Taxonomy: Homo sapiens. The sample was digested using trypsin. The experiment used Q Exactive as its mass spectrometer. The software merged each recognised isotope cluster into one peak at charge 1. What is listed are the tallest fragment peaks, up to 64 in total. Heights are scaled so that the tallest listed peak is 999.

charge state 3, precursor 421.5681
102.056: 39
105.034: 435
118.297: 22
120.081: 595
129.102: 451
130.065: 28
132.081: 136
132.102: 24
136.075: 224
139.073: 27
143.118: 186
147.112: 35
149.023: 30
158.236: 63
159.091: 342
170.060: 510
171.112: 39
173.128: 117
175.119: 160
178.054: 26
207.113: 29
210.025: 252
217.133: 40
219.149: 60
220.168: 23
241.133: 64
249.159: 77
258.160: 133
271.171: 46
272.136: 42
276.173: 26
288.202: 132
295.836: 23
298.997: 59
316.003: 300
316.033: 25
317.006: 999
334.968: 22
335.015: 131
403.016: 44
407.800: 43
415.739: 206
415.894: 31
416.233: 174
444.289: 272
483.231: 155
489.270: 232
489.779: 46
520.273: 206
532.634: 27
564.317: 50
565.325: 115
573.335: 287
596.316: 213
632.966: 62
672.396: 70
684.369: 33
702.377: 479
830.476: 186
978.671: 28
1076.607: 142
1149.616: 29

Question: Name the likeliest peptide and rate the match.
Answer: WVFKEEGVLR
Estimated confidence: firm, 99%

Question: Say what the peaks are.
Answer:
* 175.119 = y1 +R
* 288.202 = y2 +L
* 444.289 = y4 +GV
* 573.335 = y5 +E
* 702.377 = y6 +E
* 830.476 = y7 +K
* 415.739 = y7++
* 489.270 = y8++ +F
* 1076.607 = y9 +V
* 271.171 = y2-NH3
* 684.369 = y6-H2O
* 258.160 = a2
* 415.894 = prec-NH3+++
* 102.056 = imm. E
* 120.081 = imm. F
* 159.091 = imm. W

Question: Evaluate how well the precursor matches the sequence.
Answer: A theoretical m/z of 421.5679 puts the error at +0.4 ppm.

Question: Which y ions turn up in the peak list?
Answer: y1, y2, y4, y5, y6, y7, y8 and y9.

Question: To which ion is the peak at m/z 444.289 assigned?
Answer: The signal at m/z 444.289 is annotated y4: the last 4 residues (GVLR), charge 1+.

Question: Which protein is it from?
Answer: Dolichyl-diphosphooligosaccharide--protein glycosyltransferase 48 kDa subunit (DDOST, P39656), residues 298 to 307.